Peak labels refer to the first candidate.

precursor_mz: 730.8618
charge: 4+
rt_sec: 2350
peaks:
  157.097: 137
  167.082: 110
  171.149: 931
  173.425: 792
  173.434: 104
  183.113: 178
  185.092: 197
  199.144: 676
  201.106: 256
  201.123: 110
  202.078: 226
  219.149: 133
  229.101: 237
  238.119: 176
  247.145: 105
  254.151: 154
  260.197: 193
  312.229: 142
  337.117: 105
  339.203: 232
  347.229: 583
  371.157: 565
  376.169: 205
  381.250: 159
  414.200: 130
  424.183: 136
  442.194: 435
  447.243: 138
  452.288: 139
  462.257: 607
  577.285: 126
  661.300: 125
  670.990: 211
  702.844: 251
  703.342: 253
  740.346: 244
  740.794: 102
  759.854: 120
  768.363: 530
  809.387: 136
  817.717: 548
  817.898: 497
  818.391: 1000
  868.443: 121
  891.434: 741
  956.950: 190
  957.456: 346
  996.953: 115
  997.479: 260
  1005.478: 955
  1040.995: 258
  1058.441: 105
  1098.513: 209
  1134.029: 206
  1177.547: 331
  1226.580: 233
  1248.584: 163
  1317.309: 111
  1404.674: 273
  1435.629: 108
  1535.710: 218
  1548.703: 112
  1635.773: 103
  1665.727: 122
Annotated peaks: 260.197 = y2, 347.229 = y3, 462.257 = y4, 577.285 = y5, 740.346 = y6, 868.443 = y7, 997.479 = y8, 1248.584 = y10, 1404.674 = y12, 702.844 = y12++, 1535.710 = y13, 768.363 = y13++, 817.898 = y14++, 891.434 = y15++, 956.950 = y16++, 1005.478 = y17++, 1040.995 = y18++, 1098.513 = y19++, 1134.029 = y20++, 1177.547 = y21++, 817.717 = y22+++, 199.144 = b2, 312.229 = b3, 759.854 = y13-NH3++, 809.387 = y14-NH3++, 381.250 = b4-H2O, 452.288 = b5-H2O, 171.149 = a2, 157.097 = internal GV, 167.082 = internal PS-H2O, 183.113 = internal IS-H2O, 185.092 = internal PS, 201.106 = internal PM-CO, 201.123 = internal IS, 219.149 = internal FV-CO, 229.101 = internal PM, 247.145 = internal FV, 371.157 = internal PSAD, 376.169 = internal PMF, 442.194 = internal PSADA, 703.342 = y12++ M+1, 957.456 = y16++ M+1
Possible identities:
1) VVISAPSADAPMFVMGVNHEKYDN[+0.9840]SLK, probability 99%
Modified residues: deamidation on N24
Theoretical neutral mass: 2919.4147 Da
Precursor mass error: +1.2 ppm
Share of listed intensity explained: 74%
Bond coverage: 21 of 26
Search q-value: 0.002
Neutral mass: 2919.418 Da
Stretches of unproven order: S4-A5, G16-V17, N18-H19, L26-K27

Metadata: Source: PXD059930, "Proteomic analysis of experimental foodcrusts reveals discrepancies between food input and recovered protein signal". Digested with trypsin. Tandem mass spectra were obtained on Orbitrap Fusion by means of HCD fragmentation.